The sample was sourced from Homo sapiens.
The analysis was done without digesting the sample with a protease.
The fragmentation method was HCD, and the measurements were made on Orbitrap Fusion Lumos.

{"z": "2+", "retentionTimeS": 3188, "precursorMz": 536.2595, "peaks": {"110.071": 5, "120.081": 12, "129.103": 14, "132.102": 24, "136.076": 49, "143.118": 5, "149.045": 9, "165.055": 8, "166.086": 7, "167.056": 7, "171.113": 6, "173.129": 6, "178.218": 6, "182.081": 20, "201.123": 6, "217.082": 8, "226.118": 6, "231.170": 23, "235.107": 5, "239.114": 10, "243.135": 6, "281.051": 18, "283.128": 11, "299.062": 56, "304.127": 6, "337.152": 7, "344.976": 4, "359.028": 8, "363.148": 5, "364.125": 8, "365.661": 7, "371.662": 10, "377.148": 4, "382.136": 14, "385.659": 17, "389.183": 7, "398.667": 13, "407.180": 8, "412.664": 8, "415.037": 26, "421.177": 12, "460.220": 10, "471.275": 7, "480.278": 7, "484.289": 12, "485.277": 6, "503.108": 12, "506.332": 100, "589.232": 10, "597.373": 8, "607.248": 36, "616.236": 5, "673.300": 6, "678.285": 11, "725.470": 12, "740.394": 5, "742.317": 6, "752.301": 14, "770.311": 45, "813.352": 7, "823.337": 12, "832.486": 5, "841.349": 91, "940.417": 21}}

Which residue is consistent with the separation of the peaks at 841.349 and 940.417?
They sit 99.068 apart, and that matches valine (V) (residue mass 99.068).

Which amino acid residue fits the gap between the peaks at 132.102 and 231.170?
Peak-to-peak difference 99.068; matches valine (V), residue mass 99.068.

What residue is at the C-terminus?
Leucine or isoleucine, symbol L/I.

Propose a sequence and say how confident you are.
EHDPQYAVI, 99%

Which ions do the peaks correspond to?
y1 (132.102), y2 (231.170), b3 (382.136), b5 (607.248), b5^2+ (304.127), b6 (770.311), b6^2+ (385.659), b7 (841.349), b7^2+ (421.177), b8 (940.417), b3-H2O (364.125), b5-H2O (589.232), b6-H2O (752.301), b6-NH3^2+ (377.148), b7-H2O (823.337), b7-NH3^2+ (412.664), a2 (239.114), a6 (742.317), a7 (813.352), int. AV-CO (143.118), int. AV (171.113), int. PQ (226.118), int. YA (235.107), int. PQY (389.183), int. PQYA (460.220), immonium H (110.071), immonium Y (136.076)